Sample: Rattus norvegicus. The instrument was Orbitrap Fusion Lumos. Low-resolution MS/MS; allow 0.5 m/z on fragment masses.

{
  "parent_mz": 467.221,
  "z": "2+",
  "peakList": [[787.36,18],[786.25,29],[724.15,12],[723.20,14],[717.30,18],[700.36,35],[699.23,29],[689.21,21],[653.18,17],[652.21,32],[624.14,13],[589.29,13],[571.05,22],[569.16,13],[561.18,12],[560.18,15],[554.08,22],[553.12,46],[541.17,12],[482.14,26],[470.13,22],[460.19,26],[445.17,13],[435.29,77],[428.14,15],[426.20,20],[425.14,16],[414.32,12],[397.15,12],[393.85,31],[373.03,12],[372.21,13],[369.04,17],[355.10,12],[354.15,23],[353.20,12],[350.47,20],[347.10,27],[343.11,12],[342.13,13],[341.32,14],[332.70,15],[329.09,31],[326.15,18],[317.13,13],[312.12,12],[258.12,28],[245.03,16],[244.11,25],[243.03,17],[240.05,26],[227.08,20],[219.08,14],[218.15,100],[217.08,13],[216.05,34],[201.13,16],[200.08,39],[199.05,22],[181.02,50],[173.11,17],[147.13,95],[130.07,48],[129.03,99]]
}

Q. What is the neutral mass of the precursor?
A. Take the m/z, subtract 1.00728, multiply what remains by 2, and you get 932.427 Da.

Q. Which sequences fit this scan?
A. M(+15.99)PEDQVAK (confidence 0.99)

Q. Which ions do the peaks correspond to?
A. 147.13 is y(1) +K; 218.15 is y(2) +A; 317.13 is y(3) +V; 445.17 is y(4) +Q; 560.18 is y(5) +D; 689.21 is y(6) +E; 786.25 is y(7) +P; 393.85 is y(7) 2+; 129.03 is y(1)-H2O; 200.08 is y(2)-H2O; 227.08 is b(2)-H2O; 699.23 is b(6)-NH3

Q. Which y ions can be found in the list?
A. y1, y2, y3, y4, y5, y6 and y7.

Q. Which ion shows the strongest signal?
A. That's y(2) at m/z 218.15, in other words the last 2 residues (AK), charge 1+.